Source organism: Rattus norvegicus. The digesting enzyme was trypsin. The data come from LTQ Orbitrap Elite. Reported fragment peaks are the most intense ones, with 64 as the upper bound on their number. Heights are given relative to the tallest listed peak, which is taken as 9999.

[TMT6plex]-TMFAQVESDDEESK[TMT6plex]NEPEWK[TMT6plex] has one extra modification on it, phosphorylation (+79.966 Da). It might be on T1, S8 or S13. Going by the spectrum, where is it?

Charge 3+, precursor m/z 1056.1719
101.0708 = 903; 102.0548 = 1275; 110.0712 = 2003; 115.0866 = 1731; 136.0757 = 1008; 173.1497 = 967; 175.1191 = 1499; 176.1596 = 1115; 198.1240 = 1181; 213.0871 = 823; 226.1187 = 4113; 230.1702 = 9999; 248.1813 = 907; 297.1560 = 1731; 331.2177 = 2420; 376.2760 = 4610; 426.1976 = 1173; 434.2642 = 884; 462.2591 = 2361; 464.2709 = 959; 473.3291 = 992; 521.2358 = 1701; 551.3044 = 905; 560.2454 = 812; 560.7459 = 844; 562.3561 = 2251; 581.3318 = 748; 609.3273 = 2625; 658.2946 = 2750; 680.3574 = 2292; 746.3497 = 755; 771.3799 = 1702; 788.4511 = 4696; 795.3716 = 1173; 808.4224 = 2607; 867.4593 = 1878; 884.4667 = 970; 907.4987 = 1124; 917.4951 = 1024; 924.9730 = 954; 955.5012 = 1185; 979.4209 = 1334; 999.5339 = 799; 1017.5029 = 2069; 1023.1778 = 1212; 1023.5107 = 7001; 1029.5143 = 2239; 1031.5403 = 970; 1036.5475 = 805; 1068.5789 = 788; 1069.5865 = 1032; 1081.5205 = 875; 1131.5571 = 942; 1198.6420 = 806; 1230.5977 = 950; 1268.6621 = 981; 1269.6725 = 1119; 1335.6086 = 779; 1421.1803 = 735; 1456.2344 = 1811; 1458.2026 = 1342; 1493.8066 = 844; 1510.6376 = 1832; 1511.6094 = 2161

y10(2+) at 867.4593 and y11(2+) at 924.9730 will fit S8 but will not fit S13. Placement on S8 fits b1 at 331.2177, b3 at 609.3273 and b5 at 808.4224; placement on T1 does not. The modification lies on S8, hence [TMT6plex]-TMFAQVES[Phospho]DDEESK[TMT6plex]NEPEWK[TMT6plex].

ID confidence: 99%
Marked peaks:
  101.07 imm. Q
  102.05 imm. E
  230.17 cleaved tag
  331.22 b1
  376.28 y1
  434.26 a2
  462.26 b2
  562.36 y2
  581.33 a3
  609.33 b3
  788.45 y4
  808.42 b5
  867.46 y10(2+)
  907.50 b6
  917.50 y5
  924.97 y11(2+)
  1023.51 prec-98(3+)
  1031.54 y6
  1081.52 y14-98(2+)
  1230.60 y17-98(2+)
  1335.61 b10-98